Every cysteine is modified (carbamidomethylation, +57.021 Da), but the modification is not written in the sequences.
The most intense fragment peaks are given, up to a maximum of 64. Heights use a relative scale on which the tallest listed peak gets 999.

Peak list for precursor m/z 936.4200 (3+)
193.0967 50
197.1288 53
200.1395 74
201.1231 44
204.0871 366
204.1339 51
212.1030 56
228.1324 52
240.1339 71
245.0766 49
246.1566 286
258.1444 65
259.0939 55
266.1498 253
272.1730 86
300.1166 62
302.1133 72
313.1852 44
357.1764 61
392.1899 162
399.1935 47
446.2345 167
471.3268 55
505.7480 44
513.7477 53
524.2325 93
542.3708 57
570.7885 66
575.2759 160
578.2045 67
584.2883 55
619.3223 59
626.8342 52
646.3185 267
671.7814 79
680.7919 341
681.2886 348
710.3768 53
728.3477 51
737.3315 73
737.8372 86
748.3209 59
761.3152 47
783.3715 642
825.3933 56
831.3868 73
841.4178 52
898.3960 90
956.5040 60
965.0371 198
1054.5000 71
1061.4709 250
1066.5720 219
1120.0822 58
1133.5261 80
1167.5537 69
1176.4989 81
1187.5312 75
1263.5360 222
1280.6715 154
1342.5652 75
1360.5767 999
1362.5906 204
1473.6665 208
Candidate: [+42.0106]-M[+15.9949]DKEETKDWILPSDYDHAEAEAR [almost certain]
Mods: acetylation on the N-terminus and oxidation on M1; Formula: C120H179N31O45S; Theoretical neutral mass: 2806.2392 Da; Error: -0.4 ppm; Explained intensity: 58%; Protein match: Calumenin (CALU, O43852); Protein's organism: Homo sapiens; Observed mass: 2806.238 Da
Fragment matches: [(240.1339, "KE-18 internal"), (246.1566, "y2"), (258.1444, "KE internal"), (259.0939, "EE internal"), (300.1166, "PSD internal"), (302.1133, "DW internal"), (392.1899, "y7(2+)"), (446.2345, "y4"), (575.2759, "y5"), (646.3185, "y6"), (671.7814, "y12-18(2+)"), (680.7919, "y12(2+)"), (681.2886, "y12(2+)+i"), (737.3315, "y13(2+)"), (737.8372, "y13(2+)+i"), (783.3715, "y7"), (898.3960, "y8"), (1061.4709, "y9"), (1176.4989, "y10"), (1263.5360, "y11"), (1342.5652, "y12-18"), (1360.5767, "y12"), (1473.6665, "y13")]

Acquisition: The material is from Homo sapiens. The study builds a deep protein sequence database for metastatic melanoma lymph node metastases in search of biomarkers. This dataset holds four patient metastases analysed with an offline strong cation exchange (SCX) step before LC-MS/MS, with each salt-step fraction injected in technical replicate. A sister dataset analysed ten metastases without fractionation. Cryosections lysed in urea/ammonium bicarbonate, reduced, alkylated, trypsin digested; SCX microspin fractionation with KCl step elution (0–500 mM), C18 desalting; nano-LC C18 50 cm 3 h gradient, Q Exactive top10 DDA HCD. Conditions of this sample: material: lymph node metastasis tissue; clinical group: metastatic melanoma; extract: tryptic peptides, SCX fractionated; method: nano-LC C18, Q Exactive top10 DDA; fraction: SCX fraction 500 mM KCl. The digesting enzyme was trypsin. These are HCD spectra.